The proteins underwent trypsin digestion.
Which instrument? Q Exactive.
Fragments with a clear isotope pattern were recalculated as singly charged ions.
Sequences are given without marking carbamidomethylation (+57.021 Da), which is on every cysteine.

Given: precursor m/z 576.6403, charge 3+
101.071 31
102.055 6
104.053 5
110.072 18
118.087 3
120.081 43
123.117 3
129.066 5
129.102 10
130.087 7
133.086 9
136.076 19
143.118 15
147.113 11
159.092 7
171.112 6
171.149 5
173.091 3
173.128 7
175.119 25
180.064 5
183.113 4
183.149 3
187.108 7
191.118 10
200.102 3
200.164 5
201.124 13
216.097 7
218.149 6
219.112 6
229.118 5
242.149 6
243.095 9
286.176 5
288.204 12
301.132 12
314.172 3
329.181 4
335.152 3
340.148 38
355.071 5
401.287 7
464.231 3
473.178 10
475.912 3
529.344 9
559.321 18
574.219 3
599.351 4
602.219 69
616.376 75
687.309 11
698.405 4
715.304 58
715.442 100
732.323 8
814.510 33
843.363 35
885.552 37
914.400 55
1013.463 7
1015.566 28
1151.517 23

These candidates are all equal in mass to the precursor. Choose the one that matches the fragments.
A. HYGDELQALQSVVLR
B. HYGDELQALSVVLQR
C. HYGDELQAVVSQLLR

Result: C, HYGDELQAVVSQLLR. b and y ions matched: 10 for A, 9 for B and 15 for C.

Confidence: confident
Annotated peaks: 715.44 y6, 616.38 y5, 602.22 b5, 715.30 b6, 914.40 b8, 885.55 y8, 843.36 b7, 814.51 y7, 101.07 Imm-Q, 175.12 y1, 136.08 Imm-Y, 110.07 Imm-H, 143.12 int(AV-CO), 301.13 b2, 288.20 y2, 687.31 a6, 473.18 b4, 529.34 y4, 401.29 y3, 1013.46 b9, 187.11 int(VS), 216.10 int(SQ), 171.11 int(AV), 242.15 int(LQ), 102.06 Imm-E, 286.18 int(VVS), 599.35 y5-NH3, 329.18 int(SQL), 200.10 int(QA)